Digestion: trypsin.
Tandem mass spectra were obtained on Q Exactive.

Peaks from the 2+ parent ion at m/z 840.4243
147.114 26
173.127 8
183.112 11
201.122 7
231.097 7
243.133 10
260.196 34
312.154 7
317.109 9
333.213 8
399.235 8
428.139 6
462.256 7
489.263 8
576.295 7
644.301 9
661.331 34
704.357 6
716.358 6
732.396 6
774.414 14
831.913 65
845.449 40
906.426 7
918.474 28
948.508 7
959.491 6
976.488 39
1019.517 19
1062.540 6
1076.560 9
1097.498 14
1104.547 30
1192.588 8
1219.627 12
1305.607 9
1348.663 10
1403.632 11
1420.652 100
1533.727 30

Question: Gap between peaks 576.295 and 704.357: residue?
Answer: The difference is 128.062, which corresponds to glutamine (Q), residue mass 128.059.

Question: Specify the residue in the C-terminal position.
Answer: K, lysine.

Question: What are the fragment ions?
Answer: 147.114 y1 +K; 260.196 y2 +L; 489.263 y4 +ND; 576.295 y5 +S; 704.357 y6 +Q; 906.426 y8 +AM; 1019.517 y9 +L; 399.235 b3 +RLE; 661.331 b5 +FD; 774.414 b6 +L; 845.449 b7 +A; 976.488 b8 +M; 1104.547 b9 +Q; 1305.607 b11 +SN; 1420.652 b12 +D; 1533.727 b13 +L; 644.301 b5-NH3; 1403.632 b12-NH3; 831.913 precursor-NH3++; 243.133 internal LE; 317.109 internal SND

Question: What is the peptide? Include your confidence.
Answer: RLEFDLAMQSNDLK 99%

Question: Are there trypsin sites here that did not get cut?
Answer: 1, after R1.

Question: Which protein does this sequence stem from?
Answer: Transducin/WD40 repeat-like superfamily protein (TWD40-2, F4KIH8), residues 950 to 963 (other genes whose proteins hold it: 6).